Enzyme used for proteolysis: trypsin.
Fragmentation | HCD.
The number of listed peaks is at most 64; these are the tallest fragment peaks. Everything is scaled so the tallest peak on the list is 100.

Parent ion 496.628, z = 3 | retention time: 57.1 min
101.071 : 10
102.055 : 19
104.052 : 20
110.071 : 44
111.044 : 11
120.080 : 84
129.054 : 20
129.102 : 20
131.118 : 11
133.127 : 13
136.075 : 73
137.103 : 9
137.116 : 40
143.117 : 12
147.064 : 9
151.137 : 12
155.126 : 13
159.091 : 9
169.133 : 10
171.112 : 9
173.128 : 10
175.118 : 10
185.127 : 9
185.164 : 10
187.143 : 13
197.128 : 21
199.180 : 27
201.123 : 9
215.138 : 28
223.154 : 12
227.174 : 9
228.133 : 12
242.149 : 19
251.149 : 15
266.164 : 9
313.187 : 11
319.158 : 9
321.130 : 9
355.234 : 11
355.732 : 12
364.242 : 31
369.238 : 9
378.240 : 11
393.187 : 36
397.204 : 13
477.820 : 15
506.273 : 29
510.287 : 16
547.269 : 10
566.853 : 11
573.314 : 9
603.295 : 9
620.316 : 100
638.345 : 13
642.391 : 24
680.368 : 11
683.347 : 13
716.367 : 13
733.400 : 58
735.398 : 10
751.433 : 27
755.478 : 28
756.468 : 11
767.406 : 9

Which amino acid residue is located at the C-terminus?
Arginine [R].

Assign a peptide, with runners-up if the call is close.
{"KKGINTLINIMSR": 0.99}

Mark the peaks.
m/z 620.316: y5
m/z 733.400: y6
m/z 393.187: y3
m/z 506.273: y4
m/z 755.478: b7
m/z 642.391: b6
m/z 129.102: b2^2+
m/z 104.052: immonium M
m/z 716.367: y6-17
m/z 313.187: b6-17^2+
m/z 378.240: b7^2+
m/z 175.118: y1
m/z 603.295: y5-17
m/z 369.238: b7-18^2+

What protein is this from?
Ribonuclease 3 (DROSHA, Q9NRR4), residues 939 to 951.

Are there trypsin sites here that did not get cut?
Missed after K1 and K2; count 2.

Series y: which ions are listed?
y1, y3, y4, y5 and y6.

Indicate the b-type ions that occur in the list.
b2, b6 and b7.